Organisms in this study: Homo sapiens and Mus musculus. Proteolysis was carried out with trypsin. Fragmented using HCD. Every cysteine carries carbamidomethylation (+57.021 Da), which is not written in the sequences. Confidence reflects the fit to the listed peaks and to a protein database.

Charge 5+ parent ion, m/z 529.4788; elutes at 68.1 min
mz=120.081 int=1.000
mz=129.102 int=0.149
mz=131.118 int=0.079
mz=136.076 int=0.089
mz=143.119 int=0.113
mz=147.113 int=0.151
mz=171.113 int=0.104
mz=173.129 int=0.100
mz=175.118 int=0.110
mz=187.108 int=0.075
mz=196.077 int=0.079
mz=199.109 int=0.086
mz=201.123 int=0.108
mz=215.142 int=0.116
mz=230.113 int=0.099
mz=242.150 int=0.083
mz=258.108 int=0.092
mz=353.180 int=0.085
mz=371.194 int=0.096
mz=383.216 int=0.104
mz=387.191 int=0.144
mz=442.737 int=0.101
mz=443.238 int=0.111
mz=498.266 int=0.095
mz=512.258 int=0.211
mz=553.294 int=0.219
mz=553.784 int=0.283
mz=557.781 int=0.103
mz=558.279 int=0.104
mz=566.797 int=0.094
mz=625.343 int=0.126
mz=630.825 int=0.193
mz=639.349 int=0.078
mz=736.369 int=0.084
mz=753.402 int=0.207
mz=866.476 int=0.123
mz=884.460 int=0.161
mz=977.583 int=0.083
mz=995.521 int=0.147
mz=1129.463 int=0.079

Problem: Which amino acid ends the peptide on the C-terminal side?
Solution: R = arginine.

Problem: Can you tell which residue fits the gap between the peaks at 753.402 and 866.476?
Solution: gap=113.074; residue=leucine or isoleucine (L/I); residue mass=113.084

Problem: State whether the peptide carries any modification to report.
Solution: No modifications to list.

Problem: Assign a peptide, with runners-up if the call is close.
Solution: KHLNYVEFTQFLQELQLEHAR
Assignment confidence: secure
Other candidates: none close

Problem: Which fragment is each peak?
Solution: 120.08 [imm F], 136.08 [imm Y], 175.12 [y1], 230.11 [int. TQ], 242.15 [int. LQ], 258.11 [int. QE], 353.18 [int. LQE-H2O], 371.19 [int. LQE], 383.22 [y3], 442.74 [b7 2+], 443.24 [b7 2+ M+1], 498.27 [y8 2+], 512.26 [y4], 553.29 [y9-H2O 2+], 553.78 [y9-NH3 2+], 557.78 [b9-H2O 2+], 558.28 [b9-NH3 2+], 566.80 [b9 2+], 625.34 [y5], 630.83 [b10 2+], 736.37 [y6-NH3], 753.40 [y6], 866.48 [y7], 884.46 [b7], 995.52 [y8]

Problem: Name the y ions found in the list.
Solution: y1, y3, y4, y5, y6, y7 and y8.